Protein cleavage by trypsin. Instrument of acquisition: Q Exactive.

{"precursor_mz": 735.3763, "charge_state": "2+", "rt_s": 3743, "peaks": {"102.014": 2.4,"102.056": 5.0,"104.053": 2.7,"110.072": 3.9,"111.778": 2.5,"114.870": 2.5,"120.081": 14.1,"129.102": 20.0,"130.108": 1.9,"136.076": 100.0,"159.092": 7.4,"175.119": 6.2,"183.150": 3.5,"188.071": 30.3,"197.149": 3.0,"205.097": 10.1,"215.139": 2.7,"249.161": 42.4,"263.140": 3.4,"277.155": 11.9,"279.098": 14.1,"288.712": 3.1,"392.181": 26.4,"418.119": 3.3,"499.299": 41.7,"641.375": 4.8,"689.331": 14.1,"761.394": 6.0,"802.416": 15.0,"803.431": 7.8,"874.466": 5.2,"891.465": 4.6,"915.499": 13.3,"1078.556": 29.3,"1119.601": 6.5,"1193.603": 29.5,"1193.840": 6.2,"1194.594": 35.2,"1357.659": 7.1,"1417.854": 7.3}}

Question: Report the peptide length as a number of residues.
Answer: 11 amino acid residues.

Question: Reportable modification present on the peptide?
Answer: No.

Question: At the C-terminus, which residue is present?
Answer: Tryptophan (W).

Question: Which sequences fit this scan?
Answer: IYDYIIRQEAW
Match confidence: 99%

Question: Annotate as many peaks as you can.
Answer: imm. E at 102.056, imm. Y at 136.076, imm. W at 159.092, y1 at 205.097, a2 at 249.161, b2 at 277.155, int. YD at 279.098, b3 at 392.181, y5 at 689.331, y6 at 802.416, y7 at 915.499, y8 at 1078.556, y9 at 1193.603, b9 at 1194.594

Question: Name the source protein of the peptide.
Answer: Probable endolytic peptidoglycan transglycosylase RlpA (rlpA, A0A0B7H2L3, Treponema phagedenis), residues 371 to 381.

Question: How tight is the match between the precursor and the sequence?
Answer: The calculated value is m/z 735.3748, and the resulting error is +2.0 ppm.

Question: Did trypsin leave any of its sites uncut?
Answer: Number missed: 1, directly after R7.

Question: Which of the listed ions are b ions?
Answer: b2, b3 and b9.